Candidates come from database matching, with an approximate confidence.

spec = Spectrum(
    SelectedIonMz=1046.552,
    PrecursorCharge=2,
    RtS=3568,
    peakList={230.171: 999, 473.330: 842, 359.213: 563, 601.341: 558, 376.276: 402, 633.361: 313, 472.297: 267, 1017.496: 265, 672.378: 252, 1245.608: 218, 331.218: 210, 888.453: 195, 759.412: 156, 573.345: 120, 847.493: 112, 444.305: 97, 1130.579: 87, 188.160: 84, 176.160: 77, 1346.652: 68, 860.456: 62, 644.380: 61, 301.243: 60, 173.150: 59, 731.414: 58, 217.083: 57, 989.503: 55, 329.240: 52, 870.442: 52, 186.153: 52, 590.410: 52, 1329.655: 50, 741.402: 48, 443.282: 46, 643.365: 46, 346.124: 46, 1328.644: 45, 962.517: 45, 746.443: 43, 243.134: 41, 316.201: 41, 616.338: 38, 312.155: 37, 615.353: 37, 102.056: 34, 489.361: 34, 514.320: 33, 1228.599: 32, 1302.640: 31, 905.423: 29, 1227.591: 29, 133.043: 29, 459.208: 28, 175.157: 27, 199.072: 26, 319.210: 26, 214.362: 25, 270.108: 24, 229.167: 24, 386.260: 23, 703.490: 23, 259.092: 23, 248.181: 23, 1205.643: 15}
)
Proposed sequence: [+229.1629]-ELEASEELDTIC[+57.0215]PK[+229.1629] [confident]
Modifications: a TMT 6/10/11-plex tag on the N-terminus, carbamidomethylation on C12 and a TMT 6/10/11-plex tag on K14
Elemental formula: C84[13C]8H152N18[15N]2O32S
Backbone bonds with an ion: 13 of 13
Protein match: Glutaredoxin-3 (Glrx3, Q9CQM9)
Residues: 220-233
Precursor neutral mass: 2091.089 Da
Residues whose order the peaks leave open: none
Interpreted peaks: immonium E = 102.056, immonium C(cam) = 133.043, internal-SE-H2O = 199.072, internal-SE = 217.083, intact tag = 230.171, internal-LE = 243.134, internal-EE = 259.092, a(1) = 331.218, internal-SEE = 346.124, b(1) = 359.213, y(1) = 376.276, a(2) = 444.305, internal-SEEL = 459.208, b(2) = 472.297, y(2) = 473.330, a(3) = 573.345, b(3) = 601.341, y(3)-H2O = 615.353, y(3)-NH3 = 616.338, y(3) = 633.361, a(4) = 644.380, b(4) = 672.378, a(5) = 731.414, b(5)-H2O = 741.402, y(4) = 746.443, b(5) = 759.412, y(5) = 847.493, a(6) = 860.456, b(6)-H2O = 870.442, b(6) = 888.453, y(6) = 962.517, a(7) = 989.503, b(7) = 1017.496, b(8) = 1130.579, b(9)-H2O = 1227.591, b(9)-H2O M+1 = 1228.599, b(9) = 1245.608, b(10)-H2O = 1328.644, b(10)-H2O M+1 = 1329.655, b(10) = 1346.652
Likely interfering peptide: [+229.1629]-VNAESTENNSLLTIK[+229.1629], charge 2, m/z 1046.09; its peaks: b(2) = 443.282, y(2) = 489.361, b(3) = 514.320, y(3) = 590.410, b(4) = 643.365, y(4) = 703.490

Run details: The sample was taken from Mus musculus. Proteomics of mouse muscle with chronic mTORC1 stimulation through muscle-specific Tsc1 deletion, with or without PKB/Akt stimulation, compared with controls. The study tests how mTORC1 drives ubiquitin-proteasome system stimulation and muscle atrophy. Sample details: material: skeletal muscle. Enzyme used for proteolysis: trypsin. Measured on Q Exactive HF.